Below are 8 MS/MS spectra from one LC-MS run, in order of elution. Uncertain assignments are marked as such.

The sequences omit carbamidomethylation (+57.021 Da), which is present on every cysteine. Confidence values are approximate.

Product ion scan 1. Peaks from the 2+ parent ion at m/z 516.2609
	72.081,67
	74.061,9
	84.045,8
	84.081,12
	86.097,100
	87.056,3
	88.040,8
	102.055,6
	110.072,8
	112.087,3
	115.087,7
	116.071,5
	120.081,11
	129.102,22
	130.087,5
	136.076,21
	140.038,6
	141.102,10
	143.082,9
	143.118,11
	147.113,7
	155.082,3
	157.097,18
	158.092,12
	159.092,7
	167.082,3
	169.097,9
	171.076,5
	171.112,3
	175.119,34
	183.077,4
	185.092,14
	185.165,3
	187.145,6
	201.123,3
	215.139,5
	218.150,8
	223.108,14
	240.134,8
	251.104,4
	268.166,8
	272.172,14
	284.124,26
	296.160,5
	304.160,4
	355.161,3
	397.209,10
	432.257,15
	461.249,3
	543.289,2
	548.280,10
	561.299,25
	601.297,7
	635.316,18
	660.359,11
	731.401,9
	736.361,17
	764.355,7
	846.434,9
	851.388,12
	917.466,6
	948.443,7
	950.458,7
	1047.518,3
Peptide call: [-17.0265]-QAITSSGWAK, probability 0.99
Modifications: cyclisation to pyroglutamate on the N-terminus
Theoretical neutral mass: 1030.5084 Da
Matched intensity: 35%
Backbone bonds with an ion: 7 of 9
Observed mass: 1030.507 Da
Interpreted peaks:
74.061  immonium T
84.045  a1
84.081  immonium K-NH3
86.097  immonium L/I
129.102  y1-H2O
130.087  y1-NH3
147.113  y1
155.082  a2
159.092  immonium W
183.077  b2
201.123  y2-NH3
218.150  y2
268.166  a3
296.160  b3
397.209  b4
461.249  y4
548.280  y5
635.316  y6
736.361  y7

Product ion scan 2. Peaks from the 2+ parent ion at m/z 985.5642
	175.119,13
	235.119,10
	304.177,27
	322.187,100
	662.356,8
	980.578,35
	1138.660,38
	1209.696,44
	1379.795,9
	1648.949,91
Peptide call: ALHPTAAVAGTPTPAAIAAIR, probability 0.90
Modifications: none
Theoretical neutral mass: 1969.1109 Da
Matched intensity: 100%
Backbone bonds with an ion: 7 of 20
Observed mass: 1969.114 Da
Interpreted peaks:
175.119  y1
235.119  internal HP
304.177  b3-H2O
322.187  b3
662.356  b7
980.578  y10
1138.660  y12
1209.696  y13
1379.795  y15
1648.949  y18

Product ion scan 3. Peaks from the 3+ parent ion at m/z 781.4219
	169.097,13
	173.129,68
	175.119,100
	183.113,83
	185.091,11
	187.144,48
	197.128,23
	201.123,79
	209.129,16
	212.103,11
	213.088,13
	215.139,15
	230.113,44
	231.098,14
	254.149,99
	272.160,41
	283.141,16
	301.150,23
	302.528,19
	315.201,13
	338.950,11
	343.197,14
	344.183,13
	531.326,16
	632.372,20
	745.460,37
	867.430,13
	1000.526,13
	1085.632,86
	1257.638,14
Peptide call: LSAAATWLGDRDPGSVLTEVKR, probability 0.90
Modifications: none
Theoretical neutral mass: 2341.2390 Da
Matched intensity: 90%
Backbone bonds with an ion: 8 of 21
Observed mass: 2341.244 Da
Interpreted peaks:
173.129  a2
175.119  y1
183.113  b2-H2O
185.091  internal DP-CO
187.144  internal LT-CO
197.128  internal LT-H2O
201.123  b2
212.103  internal SAA-H2O
213.088  internal DP
215.139  internal LT
230.113  internal SAA
231.098  internal TE
254.149  b3-H2O
272.160  b3
301.150  internal SAAA
315.201  a4
343.197  b4
344.183  internal LTE
531.326  y4
632.372  y5
745.460  y6
1000.526  y18++
1085.632  y10

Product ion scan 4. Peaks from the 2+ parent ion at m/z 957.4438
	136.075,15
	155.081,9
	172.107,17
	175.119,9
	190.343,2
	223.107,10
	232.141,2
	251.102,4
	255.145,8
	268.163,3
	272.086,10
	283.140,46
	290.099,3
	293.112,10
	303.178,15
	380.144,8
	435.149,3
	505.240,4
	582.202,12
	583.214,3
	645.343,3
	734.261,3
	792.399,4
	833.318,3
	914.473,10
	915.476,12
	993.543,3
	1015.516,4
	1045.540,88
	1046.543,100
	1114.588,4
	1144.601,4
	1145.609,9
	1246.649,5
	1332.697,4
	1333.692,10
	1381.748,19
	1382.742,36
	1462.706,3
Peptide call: DSSYESTVPGVFVAGDAGR, probability 0.99
Modifications: none
Theoretical neutral mass: 1912.8803 Da
Matched intensity: 55%
Backbone bonds with an ion: 9 of 18
Observed mass: 1912.873 Da
Interpreted peaks:
136.075  immonium Y
175.119  y1
232.141  y2
272.086  b3-H2O
290.099  b3
303.178  y3
380.144  internal SYE
435.149  b4-H2O
582.202  b5
645.343  y7
792.399  y8
1045.540  y11
1046.543  y11 13C
1144.601  y12
1332.697  y14
Probable co-eluting peptide: SYPGQPGIVTPAQIDGWK [z=2] - b2 251.102, y4 505.240, y8 914.473, y9 1015.516, y10 1114.588, y13 1381.748

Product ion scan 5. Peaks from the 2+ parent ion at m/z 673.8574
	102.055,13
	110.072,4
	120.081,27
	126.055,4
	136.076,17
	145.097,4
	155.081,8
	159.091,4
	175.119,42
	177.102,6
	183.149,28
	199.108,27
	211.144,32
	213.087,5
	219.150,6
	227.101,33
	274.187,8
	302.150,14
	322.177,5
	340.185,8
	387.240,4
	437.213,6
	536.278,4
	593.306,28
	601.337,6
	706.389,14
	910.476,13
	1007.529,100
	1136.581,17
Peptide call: LPEPGFIGVFDR, probability 0.99
Modifications: none
Theoretical neutral mass: 1345.7030 Da
Matched intensity: 86%
Backbone bonds with an ion: 8 of 11
Observed mass: 1345.700 Da
Interpreted peaks:
102.055  immonium E
120.081  immonium F
155.081  internal PG
175.119  y1
183.149  a2
199.108  internal PE-CO
211.144  b2
227.101  internal PE
302.150  internal PGF
322.177  b3-H2O
340.185  b3
437.213  y3
536.278  y4
593.306  y5
706.389  y6
910.476  y8
1007.529  y9
1136.581  y10

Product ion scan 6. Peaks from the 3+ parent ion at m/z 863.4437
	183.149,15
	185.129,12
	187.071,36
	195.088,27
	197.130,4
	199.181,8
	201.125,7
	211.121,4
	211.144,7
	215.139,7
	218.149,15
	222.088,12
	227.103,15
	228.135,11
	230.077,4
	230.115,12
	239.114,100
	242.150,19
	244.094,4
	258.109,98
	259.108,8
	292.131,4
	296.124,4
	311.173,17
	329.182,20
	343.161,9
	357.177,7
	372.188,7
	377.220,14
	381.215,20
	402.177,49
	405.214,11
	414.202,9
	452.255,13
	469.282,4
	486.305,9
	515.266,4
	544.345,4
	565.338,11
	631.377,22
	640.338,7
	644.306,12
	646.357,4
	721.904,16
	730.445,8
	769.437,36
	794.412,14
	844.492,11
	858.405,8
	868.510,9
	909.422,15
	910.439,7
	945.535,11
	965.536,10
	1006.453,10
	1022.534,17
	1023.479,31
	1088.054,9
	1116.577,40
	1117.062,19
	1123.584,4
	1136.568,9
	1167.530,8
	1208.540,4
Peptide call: ADAVGMNGTLTDFRDGVVPWPTLR, probability 0.90
Modifications: none
Theoretical neutral mass: 2587.2853 Da
Matched intensity: 36%
Backbone bonds with an ion: 9 of 23
Observed mass: 2587.309 Da
Interpreted peaks:
187.071  b2
228.135  internal AVG
230.115  a3
258.109  b3
329.182  a4
343.161  internal DAVG
357.177  b4
414.202  b5
469.282  y4-NH3
486.305  y4
721.904  y12++
769.437  y6
868.510  y7
910.439  b18++
1022.534  y18++
1088.054  y19++
1116.577  y20++

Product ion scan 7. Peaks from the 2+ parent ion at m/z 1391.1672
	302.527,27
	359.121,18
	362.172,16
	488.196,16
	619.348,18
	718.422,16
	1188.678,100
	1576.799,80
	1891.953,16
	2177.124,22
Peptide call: VFDAGDPSTSDIGSDEPPYIVMELVK, probability 0.60
Observed mass: 2780.320 Da
Interpreted peaks:
359.121  internal DAGD
362.172  b3
619.348  y5
718.422  y6
1188.678  y10
1576.799  y14
1891.953  y17

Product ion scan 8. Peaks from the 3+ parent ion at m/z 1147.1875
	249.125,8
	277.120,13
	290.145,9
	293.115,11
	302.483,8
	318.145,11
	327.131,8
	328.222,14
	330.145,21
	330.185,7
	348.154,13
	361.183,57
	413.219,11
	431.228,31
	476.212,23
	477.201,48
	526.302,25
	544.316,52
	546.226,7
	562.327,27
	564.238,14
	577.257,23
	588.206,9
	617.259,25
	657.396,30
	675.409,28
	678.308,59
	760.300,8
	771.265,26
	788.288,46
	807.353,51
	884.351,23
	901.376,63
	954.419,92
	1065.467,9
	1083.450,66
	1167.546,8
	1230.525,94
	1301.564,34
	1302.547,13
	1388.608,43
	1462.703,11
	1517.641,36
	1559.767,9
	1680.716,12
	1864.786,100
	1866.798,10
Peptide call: TLLSFLPDNNM[+15.9949]AELPSYESAFEFETTDADR, probability 0.99
Modifications: oxidation on M11
Theoretical neutral mass: 3438.5449 Da
Matched intensity: 74%
Backbone bonds with an ion: 18 of 29
Observed mass: 3438.541 Da
Interpreted peaks:
249.125  internal FE-CO
277.120  internal FE
290.145  y2
293.115  internal YE
327.131  internal PDN
328.222  b3
330.145  internal PSY-H2O
348.154  internal PSY
361.183  y3
476.212  y4
477.201  internal PSYE
544.316  b5-H2O
562.327  b5
577.257  y5
588.206  internal PDNNM[+15.9949]
657.396  b6-H2O
675.409  b6
678.308  y6
807.353  y7
954.419  y8
1065.467  y9-H2O
1083.450  y9
1230.525  y10
1301.564  y11
1388.608  y12
1462.703  b13
1517.641  y13
1680.716  y14
1864.786  y16

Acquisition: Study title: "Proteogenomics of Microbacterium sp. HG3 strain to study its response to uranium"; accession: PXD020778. This one is from Microbacterium sp. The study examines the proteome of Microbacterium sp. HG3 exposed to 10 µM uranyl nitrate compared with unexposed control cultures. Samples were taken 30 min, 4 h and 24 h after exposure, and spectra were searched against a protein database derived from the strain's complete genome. The digestion used trypsin. For these measurements the instrument was Q Exactive HF.